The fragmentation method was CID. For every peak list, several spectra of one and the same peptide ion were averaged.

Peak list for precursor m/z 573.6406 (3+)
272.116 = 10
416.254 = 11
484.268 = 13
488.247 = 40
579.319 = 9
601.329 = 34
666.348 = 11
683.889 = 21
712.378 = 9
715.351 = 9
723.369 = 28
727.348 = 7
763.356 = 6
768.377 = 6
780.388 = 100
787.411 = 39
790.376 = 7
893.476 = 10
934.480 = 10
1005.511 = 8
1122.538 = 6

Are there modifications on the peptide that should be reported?
Nope.

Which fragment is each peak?
y3 +LQR	416.254
y4 +Y	579.319
y5 +S	666.348
y6 +G	723.369
y7 +G	780.388
y8 +I	893.476
y10 +DN	1122.538
b3 +GVD	272.116
b5 +VI	484.268
b7 +LD	712.378
y7-NH3	763.356

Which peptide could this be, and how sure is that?
GVDVILDNIGGSYLQR
Chance of being right: 0.99

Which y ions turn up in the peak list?
y3, y4, y5, y6, y7, y8 and y10.

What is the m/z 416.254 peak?
At m/z 416.254 the ion is y3, which denotes the last 3 residues (LQR), charge 1+.

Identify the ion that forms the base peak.
For m/z 780.388, the assignment is y7: the last 7 residues (GGSYLQR), charge 1+.

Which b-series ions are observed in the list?
b3, b5 and b7.